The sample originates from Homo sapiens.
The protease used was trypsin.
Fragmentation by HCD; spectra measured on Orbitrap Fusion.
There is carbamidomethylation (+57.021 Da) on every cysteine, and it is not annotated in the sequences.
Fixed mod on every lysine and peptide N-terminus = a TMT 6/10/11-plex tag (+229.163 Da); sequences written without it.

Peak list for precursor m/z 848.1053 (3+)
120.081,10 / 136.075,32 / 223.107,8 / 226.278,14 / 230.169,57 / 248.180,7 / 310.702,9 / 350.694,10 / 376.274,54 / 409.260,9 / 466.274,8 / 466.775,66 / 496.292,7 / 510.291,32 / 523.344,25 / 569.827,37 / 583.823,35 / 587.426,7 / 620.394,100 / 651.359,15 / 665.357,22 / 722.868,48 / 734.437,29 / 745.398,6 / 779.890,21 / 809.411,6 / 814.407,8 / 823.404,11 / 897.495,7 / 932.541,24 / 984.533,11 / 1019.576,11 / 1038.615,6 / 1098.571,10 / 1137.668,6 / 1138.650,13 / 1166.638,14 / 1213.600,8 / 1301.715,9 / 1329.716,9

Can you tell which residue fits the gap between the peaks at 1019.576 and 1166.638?
The residue matching the gap of 147.062 is phenylalanine (F), residue mass 147.068.

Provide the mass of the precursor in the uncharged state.
In daltons, 2541.294, from (m/z − 1.00728) × 3.

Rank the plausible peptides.
  KTEDSFYN(+0.98)NSYNPFK - 98%

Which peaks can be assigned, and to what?
120.081 immonium F, 136.075 immonium Y, 230.169 tag ion, 310.702 y_3^2, 376.274 y_1, 409.260 b_3^2, 466.775 b_4^2, 510.291 b_5^2, 523.344 y_2, 583.823 b_6^2, 587.426 b_1, 620.394 y_3, 665.357 b_7^2, 722.868 b_8^2, 734.437 y_4, 779.890 b_9^2, 814.407 b_10-H2O^2, 823.404 b_10^2, 897.495 y_5, 932.541 b_4, 984.533 y_6, 1019.576 b_5, 1098.571 y_7, 1138.650 a_6, 1166.638 b_6, 1213.600 y_8